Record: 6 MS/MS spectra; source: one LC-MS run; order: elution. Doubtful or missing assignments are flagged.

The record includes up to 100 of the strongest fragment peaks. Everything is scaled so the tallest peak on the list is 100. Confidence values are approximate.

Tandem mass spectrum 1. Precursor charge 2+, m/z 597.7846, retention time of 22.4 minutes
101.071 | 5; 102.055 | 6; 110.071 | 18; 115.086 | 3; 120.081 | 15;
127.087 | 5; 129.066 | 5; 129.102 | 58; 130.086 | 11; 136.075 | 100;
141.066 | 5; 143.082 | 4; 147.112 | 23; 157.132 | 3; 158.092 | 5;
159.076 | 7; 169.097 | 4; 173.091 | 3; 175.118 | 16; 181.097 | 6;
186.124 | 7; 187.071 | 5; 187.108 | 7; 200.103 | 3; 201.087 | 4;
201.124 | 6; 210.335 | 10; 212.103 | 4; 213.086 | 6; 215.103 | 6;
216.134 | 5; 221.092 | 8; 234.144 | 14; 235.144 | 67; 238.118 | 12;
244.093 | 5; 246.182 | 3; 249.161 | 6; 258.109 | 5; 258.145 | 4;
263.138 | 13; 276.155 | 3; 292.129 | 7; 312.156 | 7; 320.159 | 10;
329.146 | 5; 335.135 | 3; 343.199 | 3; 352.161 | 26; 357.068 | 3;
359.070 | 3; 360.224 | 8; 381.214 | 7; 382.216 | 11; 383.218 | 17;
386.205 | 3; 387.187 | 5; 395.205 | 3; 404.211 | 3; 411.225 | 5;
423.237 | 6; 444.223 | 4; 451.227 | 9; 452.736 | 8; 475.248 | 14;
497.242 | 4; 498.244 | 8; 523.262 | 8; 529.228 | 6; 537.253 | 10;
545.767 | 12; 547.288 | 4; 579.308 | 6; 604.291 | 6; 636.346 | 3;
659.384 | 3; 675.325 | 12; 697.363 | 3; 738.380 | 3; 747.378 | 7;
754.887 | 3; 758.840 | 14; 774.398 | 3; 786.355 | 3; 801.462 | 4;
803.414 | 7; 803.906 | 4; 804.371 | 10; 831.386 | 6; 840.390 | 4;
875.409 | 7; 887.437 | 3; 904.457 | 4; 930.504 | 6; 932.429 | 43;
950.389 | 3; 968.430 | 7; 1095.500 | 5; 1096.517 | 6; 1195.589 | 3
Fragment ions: -
Peptide candidates: no confident match

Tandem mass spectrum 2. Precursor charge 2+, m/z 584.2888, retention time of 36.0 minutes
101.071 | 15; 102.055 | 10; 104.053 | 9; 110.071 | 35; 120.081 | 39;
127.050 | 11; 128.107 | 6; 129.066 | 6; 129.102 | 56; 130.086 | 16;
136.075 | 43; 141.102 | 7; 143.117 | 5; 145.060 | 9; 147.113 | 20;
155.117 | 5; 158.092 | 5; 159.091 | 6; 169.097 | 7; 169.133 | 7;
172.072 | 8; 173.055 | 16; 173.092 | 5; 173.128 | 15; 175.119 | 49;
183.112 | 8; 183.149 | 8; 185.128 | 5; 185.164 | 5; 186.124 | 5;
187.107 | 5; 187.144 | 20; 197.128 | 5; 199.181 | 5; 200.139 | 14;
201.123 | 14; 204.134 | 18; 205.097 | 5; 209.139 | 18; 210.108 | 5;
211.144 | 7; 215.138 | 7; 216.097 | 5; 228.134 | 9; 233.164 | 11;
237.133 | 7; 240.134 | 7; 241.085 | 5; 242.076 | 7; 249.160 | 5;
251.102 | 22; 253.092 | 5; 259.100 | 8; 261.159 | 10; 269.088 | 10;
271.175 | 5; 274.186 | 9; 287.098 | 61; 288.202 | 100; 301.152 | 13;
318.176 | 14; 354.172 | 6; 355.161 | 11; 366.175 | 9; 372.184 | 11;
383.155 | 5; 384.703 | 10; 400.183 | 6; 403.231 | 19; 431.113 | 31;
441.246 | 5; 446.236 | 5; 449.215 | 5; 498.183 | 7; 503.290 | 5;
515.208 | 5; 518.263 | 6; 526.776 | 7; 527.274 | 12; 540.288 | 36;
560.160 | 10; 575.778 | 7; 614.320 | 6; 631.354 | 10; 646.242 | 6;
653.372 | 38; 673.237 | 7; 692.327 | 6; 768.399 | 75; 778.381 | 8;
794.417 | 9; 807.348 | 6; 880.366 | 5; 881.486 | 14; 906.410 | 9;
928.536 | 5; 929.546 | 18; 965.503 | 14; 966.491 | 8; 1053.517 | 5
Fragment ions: y1 at 175.119 | y2 at 288.202 | y3 at 403.231 | y4 at 540.288 | y5 at 653.372 | y6 at 768.399 | y6^2 at 384.703 | y7 at 881.486 | y7^2 at 441.246 | y9^2 at 526.776 | b2 at 173.055 | b3 at 287.098 | b4 at 400.183 | b5 at 515.208 | y1-NH3 at 158.092 | y2-NH3 at 271.175 | y9-NH3^2 at 518.263 | b3-H2O at 269.088 | b4-NH3 at 383.155 | b5-NH3 at 498.183 | a2 at 145.060 | a3 at 259.100 | a4 at 372.184 | parent-NH3^2 at 575.778 | internal GN at 172.072 | internal NI-CO at 200.139 | internal NI at 228.134 | internal HD at 253.092 | internal DLH at 366.175 | imm. H at 110.071
Peptide candidates:
#1 N(+0.98)GNIDLHDLR (very likely, 90%)
#2 NGN(+0.98)IDLHDLR (long shot, 10%)
Precursor mass error: -4.2 ppm | Intensity explained: 44%

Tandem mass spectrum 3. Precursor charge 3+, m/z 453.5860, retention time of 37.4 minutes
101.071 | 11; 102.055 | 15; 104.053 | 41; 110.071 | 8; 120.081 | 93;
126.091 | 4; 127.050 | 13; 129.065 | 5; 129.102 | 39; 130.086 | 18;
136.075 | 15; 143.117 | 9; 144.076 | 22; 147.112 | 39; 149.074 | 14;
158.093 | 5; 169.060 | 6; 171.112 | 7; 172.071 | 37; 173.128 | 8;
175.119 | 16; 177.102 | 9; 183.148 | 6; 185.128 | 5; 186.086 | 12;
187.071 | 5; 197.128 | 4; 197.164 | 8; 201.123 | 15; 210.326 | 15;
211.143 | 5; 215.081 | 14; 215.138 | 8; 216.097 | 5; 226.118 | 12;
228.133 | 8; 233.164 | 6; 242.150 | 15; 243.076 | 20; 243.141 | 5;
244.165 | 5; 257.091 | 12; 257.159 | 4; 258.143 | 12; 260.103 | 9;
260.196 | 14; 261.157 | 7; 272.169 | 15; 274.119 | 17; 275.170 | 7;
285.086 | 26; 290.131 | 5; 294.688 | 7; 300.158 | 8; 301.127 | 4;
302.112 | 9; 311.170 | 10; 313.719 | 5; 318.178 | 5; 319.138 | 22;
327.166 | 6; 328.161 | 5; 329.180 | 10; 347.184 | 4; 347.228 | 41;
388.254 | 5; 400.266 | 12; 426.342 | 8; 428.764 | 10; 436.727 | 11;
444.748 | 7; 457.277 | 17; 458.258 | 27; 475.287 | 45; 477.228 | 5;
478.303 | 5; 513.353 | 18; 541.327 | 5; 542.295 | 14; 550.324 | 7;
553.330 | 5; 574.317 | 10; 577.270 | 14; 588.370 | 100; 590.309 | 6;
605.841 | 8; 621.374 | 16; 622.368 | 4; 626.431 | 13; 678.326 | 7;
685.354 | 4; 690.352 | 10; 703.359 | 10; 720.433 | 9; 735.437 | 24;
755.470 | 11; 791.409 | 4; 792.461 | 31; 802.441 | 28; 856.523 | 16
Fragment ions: y1 at 175.119 | y2 at 272.169 | y3 at 400.266 | y4 at 513.353 | y5 at 626.431 | y5^2 at 313.719 | y6 at 755.470 | y7 at 856.523 | y7^2 at 428.764 | y8^2 at 478.303 | y10^2 at 550.324 | b2 at 260.103 | y1-NH3 at 158.093 | y10-H2O^2 at 541.327 | y11-NH3^2 at 605.841 | b2-NH3 at 243.076 | imm. Q at 101.071 | imm. E at 102.055 | imm. M at 104.053
Peptide candidates:
#1 MQGSVTELLKPR (likely, 75%)
#2 none of these (long shot, 25%)

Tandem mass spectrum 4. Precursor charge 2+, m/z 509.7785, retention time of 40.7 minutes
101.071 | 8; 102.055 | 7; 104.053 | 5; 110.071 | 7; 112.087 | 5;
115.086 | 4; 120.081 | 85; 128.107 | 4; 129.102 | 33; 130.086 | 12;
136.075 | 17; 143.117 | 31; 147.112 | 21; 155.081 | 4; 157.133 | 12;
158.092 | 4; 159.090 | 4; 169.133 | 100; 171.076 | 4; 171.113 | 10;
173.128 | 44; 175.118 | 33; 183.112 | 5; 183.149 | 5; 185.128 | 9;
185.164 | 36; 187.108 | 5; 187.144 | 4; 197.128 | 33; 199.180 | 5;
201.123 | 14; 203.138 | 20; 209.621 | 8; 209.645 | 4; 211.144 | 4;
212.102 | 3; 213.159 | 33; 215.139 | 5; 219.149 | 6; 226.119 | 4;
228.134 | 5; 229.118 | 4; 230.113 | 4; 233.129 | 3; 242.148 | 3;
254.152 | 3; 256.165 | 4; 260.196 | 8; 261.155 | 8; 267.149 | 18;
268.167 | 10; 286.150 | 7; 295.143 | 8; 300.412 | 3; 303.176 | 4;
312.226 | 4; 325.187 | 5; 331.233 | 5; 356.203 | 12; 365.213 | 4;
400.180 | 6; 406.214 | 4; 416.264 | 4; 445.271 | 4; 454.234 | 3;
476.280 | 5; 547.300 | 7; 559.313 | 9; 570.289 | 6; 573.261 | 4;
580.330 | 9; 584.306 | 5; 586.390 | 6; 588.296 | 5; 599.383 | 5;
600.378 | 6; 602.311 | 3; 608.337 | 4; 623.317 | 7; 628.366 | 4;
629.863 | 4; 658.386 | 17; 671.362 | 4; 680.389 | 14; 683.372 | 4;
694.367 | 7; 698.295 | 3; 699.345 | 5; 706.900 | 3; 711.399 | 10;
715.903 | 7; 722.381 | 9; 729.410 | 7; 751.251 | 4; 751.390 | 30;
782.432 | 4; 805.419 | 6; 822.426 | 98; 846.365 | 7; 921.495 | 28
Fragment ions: y1 at 175.118 | y2 at 303.176 | y3 at 416.264 | y4 at 547.300 | y5 at 694.367 | y6 at 751.390 | y7 at 822.426 | y8 at 921.495 | b2 at 197.128 | b3 at 268.167 | b4 at 325.187 | y1-NH3 at 158.092 | y2-NH3 at 286.150 | a2 at 169.133 | internal VAG at 228.134 | imm. Q at 101.071 | imm. M at 104.053 | imm. R-NH3 at 112.087 | imm. F at 120.081
Peptide candidates:
#1 PVAGFMLQR (near certain, 99%)
Precursor mass error: -0.5 ppm | Intensity explained: 41%

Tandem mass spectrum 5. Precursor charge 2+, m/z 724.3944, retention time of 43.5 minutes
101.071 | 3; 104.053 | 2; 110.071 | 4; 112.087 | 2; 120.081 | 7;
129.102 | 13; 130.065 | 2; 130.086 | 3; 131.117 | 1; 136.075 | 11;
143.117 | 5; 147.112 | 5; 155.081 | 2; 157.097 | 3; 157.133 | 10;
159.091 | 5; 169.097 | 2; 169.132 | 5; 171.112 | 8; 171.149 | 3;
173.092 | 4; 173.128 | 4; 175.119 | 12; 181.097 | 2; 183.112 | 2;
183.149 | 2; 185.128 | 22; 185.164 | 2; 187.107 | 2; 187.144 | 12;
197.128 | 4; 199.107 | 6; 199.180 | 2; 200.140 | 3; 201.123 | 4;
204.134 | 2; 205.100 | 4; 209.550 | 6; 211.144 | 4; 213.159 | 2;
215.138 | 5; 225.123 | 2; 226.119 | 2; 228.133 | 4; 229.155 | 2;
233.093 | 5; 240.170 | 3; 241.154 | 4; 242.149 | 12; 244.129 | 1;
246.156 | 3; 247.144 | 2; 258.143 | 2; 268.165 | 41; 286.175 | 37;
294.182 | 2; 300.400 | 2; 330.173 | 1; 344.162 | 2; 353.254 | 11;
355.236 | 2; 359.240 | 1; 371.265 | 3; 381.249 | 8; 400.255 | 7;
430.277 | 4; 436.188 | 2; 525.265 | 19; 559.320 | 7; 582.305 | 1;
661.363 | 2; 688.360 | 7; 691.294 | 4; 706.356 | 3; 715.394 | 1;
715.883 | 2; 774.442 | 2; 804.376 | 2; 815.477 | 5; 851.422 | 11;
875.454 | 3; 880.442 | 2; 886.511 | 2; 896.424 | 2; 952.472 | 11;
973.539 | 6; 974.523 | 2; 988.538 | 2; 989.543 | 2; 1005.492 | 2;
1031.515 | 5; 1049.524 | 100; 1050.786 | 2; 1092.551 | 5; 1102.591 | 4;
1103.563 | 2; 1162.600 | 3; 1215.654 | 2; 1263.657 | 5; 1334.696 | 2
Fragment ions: -
Peptide candidates: not identified

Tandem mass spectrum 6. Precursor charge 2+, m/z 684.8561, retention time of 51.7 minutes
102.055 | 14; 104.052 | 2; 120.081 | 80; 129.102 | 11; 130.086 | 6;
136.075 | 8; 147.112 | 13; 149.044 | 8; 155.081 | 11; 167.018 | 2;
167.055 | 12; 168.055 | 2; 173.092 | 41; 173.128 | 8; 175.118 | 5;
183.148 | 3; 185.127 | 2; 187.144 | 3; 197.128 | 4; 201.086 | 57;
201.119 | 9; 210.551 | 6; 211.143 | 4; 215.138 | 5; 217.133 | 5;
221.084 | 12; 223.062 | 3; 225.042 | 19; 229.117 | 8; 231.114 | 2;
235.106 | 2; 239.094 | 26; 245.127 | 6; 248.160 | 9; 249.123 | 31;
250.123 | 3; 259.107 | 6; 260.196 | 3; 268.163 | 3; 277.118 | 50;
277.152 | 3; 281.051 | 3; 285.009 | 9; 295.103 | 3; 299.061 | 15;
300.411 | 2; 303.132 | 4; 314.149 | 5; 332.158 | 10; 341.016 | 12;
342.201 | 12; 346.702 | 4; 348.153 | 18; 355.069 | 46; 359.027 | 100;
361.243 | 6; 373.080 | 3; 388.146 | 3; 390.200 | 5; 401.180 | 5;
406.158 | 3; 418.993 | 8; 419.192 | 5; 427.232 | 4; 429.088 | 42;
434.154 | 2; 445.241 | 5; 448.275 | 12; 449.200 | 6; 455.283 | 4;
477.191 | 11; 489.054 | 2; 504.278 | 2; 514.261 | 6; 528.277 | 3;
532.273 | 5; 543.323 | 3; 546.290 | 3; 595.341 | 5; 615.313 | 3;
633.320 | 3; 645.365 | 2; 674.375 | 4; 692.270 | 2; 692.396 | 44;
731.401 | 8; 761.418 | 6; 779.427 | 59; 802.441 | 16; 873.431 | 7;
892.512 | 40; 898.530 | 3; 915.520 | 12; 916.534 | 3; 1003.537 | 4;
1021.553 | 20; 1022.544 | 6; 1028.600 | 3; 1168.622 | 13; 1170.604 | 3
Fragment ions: -
Peptide candidates: none found

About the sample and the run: For digestion, trypsin was used. The experiment used Q Exactive HF as its mass spectrometer.